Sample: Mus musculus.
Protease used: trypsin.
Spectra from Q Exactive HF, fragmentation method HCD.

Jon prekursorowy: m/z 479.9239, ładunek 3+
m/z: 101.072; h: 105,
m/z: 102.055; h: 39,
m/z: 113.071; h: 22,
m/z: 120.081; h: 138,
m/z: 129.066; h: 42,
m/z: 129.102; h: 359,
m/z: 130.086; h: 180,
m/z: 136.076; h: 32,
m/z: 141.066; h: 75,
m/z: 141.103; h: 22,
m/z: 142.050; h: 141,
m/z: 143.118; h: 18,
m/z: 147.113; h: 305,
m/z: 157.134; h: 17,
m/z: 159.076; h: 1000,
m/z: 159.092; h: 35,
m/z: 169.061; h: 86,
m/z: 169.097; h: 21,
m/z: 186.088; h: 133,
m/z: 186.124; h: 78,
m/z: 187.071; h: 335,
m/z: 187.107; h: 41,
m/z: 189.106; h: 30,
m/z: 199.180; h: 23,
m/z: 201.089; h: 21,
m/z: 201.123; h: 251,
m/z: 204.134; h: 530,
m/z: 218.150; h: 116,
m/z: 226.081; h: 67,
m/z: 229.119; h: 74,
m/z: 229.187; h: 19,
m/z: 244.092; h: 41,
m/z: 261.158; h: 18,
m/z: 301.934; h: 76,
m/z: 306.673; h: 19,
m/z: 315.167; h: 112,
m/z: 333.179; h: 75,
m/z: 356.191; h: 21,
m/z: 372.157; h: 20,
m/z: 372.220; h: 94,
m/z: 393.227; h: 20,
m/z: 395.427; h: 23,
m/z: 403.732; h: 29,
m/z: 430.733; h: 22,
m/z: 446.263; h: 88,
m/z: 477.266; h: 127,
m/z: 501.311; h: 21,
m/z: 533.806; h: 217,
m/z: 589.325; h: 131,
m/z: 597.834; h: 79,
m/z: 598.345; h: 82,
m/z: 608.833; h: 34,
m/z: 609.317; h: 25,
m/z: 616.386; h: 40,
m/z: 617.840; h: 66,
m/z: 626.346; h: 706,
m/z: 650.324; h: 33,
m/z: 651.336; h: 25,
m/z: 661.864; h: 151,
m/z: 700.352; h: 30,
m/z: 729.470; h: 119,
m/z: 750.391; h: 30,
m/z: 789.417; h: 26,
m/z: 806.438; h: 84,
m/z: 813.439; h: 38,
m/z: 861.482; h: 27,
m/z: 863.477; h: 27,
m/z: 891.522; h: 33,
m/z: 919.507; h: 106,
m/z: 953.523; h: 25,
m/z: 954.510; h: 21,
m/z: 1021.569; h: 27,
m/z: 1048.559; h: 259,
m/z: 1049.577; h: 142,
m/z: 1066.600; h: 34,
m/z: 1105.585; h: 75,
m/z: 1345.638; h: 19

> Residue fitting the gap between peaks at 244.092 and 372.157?
The gap amounts to 128.065; the matching residue is glutamine (Q) at residue mass 128.059.

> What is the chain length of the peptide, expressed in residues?
13 residues in total.

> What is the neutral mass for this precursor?
Subtract 1.00728 from the m/z and multiply the result by 3: 1436.750 Da.

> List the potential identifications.
#1 N[Deamidated]AGQIFRGFLEGK | high

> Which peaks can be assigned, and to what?
101.072 -> Q immonium | 102.055 -> E immonium | 120.081 -> F immonium | 129.066 -> AG internal | 129.102 -> y1-H2O | 130.086 -> y1-NH3 | 147.113 -> y1 | 159.076 -> a2 | 169.061 -> b2-H2O | 186.088 -> GQ internal | 186.124 -> y2-H2O | 187.071 -> b2 | 187.107 -> y2-NH3 | 204.134 -> y2 | 226.081 -> b3-H2O | 244.092 -> b3 | 261.158 -> IF internal | 315.167 -> y3-H2O | 333.179 -> y3 | 372.157 -> b4 | 403.732 -> y7^2 | 446.263 -> y4 | 477.266 -> y8^2 | 533.806 -> y9^2 | 589.325 -> y10-NH3^2 | 597.834 -> y10^2 | 617.840 -> y11-NH3^2 | 626.346 -> y11^2 | 661.864 -> y12^2 | 789.417 -> y7-NH3 | 806.438 -> y7 | 953.523 -> y8 | 1049.577 -> y9-NH3 | 1066.600 -> y9 | 1105.585 -> b10

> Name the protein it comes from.
Synaptojanin-1 (Synj1, Q8CHC4), residues 765 to 777.

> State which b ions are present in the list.
b2, b3, b4 and b10.

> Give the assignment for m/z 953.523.
The ion y8 accounts for m/z 953.523: the last 8 residues (FRGFLEGK), charge 1+.